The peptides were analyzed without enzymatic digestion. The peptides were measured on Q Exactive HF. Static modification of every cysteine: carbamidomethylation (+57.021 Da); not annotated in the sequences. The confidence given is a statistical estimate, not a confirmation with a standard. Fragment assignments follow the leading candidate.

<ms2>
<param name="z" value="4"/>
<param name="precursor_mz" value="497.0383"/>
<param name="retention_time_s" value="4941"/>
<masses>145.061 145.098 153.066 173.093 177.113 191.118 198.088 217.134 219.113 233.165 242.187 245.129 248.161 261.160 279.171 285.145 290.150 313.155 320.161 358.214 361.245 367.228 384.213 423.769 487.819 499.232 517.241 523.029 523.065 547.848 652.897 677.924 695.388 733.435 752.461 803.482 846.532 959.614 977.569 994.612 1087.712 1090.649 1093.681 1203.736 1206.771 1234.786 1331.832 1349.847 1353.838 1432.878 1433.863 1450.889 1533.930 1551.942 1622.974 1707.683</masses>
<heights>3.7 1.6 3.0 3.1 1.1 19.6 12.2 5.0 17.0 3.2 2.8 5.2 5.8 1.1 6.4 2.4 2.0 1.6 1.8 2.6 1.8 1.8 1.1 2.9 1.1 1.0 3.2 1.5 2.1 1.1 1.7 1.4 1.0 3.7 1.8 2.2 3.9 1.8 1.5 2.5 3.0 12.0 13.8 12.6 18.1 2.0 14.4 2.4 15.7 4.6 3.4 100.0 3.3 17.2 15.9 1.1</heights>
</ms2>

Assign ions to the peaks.
248.161 -> y2 +KT, 361.245 -> y3 +L, 994.612 -> y8, 1093.681 -> y9 +V, 1206.771 -> y10 +L, 1353.838 -> y11 +F, 1450.889 -> y12 +P, 1551.942 -> y13 +T, 1622.974 -> y14 +A, 145.061 -> b2 +GS, 1432.878 -> y12-18, 1433.863 -> y12-17, 1533.930 -> y13-18, 803.482 -> y14-17^2, 198.088 -> b3-18, 517.241 -> b6-18, 145.098 -> internal AT-28, 173.093 -> internal AT, 191.118 -> internal AF-28, 217.134 -> internal PF-28, 219.113 -> internal AF, 233.165 -> internal FL-28, 242.187 -> internal LK, 245.129 -> internal PF, 261.160 -> internal FL, 290.150 -> internal AFA, 320.161 -> internal FAT, 358.214 -> internal PFL

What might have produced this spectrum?
#1 GSAFATPFLVVRHQLLKT: 99%

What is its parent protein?
Cytochrome c oxidase subunit 7C, mitochondrial (COX7C, P15954), residues 46 to 63.

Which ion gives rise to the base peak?
The ion observed at m/z 1450.889 is y12. It represents the last 12 residues (PFLVVRHQLLKT), charge 1+.